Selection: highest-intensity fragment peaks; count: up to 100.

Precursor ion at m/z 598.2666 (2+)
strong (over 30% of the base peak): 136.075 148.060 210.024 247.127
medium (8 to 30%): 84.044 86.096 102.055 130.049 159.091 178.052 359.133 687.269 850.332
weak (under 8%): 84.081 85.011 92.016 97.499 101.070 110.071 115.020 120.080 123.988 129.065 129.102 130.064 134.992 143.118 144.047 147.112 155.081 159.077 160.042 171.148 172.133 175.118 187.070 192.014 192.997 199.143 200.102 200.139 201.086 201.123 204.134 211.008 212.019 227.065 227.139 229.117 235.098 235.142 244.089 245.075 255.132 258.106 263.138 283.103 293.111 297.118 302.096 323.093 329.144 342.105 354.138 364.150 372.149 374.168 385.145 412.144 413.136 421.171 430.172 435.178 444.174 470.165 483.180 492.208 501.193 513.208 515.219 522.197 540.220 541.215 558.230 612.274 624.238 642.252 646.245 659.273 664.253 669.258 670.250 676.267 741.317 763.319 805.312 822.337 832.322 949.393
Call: WGDAGAEYVVE
Probability: 0.99
Could also be: n/a
Modified residues: none
Elemental formula: C54H74N12O19
Calculated mass: 1194.5193 Da
Precursor error: -0.6 ppm
Backbone bonds with an ion: 7 of 10
Protein: Glyceraldehyde-3-phosphate dehydrogenase (GAPDH, P04406)
Residues: 87-97
Taxon: Homo sapiens
Measured neutral mass: 1194.519 Da
Termini: one end was not made by the enzyme
Marked peaks:
  84.044 imm(E-H2O)
  101.070 internal AG-CO
  102.055 imm(E)
  129.065 internal AG
  130.049 y1-H2O
  136.075 imm(Y)
  148.060 y1
  159.077 internal DA-CO
  159.091 imm(W)
  171.148 internal VV-CO
  187.070 internal DA
  199.143 internal VV
  200.102 internal AGA
  201.086 internal AE
  229.117 y2-H2O
  235.142 internal YV-CO
  244.089 internal GDA
  247.127 y2
  258.106 internal GAE
  263.138 internal YV
  293.111 internal EY
  329.144 internal AGAE
  359.133 b3
  364.150 internal AEY
  421.171 internal GAEY
  430.172 b4
  540.220 b6-H2O
  558.230 b6
  659.273 a7
  669.258 b7-H2O
  687.269 b7
  822.337 a8
  832.322 b8-H2O
  850.332 b8
  949.393 b9

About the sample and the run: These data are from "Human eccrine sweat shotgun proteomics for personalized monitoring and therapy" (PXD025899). Biological source: Homo sapiens. Sample details: material: eccrine sweat; clinical group: healthy. The protease here was trypsin. Source instrument: Q Exactive Plus. The software merged each recognised isotope cluster into one peak at charge 1.